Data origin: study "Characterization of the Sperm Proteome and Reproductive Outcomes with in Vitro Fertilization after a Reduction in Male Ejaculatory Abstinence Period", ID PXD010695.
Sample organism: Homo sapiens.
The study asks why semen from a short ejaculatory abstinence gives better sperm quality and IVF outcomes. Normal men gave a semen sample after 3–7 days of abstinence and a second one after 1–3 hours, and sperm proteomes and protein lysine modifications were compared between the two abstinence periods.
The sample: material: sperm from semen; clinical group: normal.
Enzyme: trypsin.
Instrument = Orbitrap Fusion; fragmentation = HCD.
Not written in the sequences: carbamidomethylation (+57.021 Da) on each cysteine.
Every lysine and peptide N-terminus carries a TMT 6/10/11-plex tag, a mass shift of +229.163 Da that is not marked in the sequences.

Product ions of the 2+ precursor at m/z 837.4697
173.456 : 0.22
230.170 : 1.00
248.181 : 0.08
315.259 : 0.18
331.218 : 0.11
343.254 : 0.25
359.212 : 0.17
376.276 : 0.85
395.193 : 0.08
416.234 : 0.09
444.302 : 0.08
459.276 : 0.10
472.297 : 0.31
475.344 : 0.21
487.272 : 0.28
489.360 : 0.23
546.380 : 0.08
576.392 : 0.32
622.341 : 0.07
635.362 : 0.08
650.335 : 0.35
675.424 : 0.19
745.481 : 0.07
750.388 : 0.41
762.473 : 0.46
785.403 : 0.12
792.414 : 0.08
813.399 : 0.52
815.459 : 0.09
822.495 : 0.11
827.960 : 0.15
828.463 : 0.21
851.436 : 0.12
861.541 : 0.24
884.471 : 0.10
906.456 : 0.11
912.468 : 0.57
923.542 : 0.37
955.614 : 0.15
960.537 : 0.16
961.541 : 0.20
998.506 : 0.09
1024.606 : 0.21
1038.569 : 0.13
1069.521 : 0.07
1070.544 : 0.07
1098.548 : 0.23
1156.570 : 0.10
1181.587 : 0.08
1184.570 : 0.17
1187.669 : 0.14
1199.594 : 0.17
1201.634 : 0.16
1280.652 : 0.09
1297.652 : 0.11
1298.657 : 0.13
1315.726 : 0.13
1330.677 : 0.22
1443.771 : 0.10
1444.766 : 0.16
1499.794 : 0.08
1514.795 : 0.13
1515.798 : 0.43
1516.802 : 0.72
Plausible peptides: {"EGAYYVWTVK": "99%"}
Formula: C75[13C]8H122N14[15N]2O20; Bond coverage: 9 of 9; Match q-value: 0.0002; From protein: Spermatogenesis-associated protein 20 (SPATA20, Q8TB22); Location: 397-406; Species: Homo sapiens; Precursor neutral mass: 1672.925 Da
Peak assignments: 230.170 [tag ion]; 376.276 [y1]; 912.468 [b6]; 813.399 [b5]; 762.473 [y4]; 650.335 [b4]; 576.392 [y3]; 487.272 [b3]; 861.541 [y5]; 1098.548 [b7]; 828.463 [parent-H2O²⁺]; 1024.606 [y6]; 475.344 [y2]; 359.212 [b1]; 1199.594 [b8]; 1187.669 [y7]; 1298.657 [b9]; 1315.726 [y9]; 785.403 [a5]; 331.218 [a1]; 459.276 [a3]; 884.471 [a6]; 416.234 [b2]; 1280.652 [b9-H2O]; 1181.587 [b8-H2O]; 622.341 [a4]
Likely also present: IEYDTFGELK [z=2] - 472.297 [b2]; 489.360 [y2]; 635.362 [b3]; 675.424 [y4]; 750.388 [b4]; 822.495 [y5]; 851.436 [b5]; 923.542 [y6]; 998.506 [b6]; 1038.569 [y7]; 1184.570 [b8]; 1201.634 [y8]; 1297.652 [b9]; 1330.677 [y9]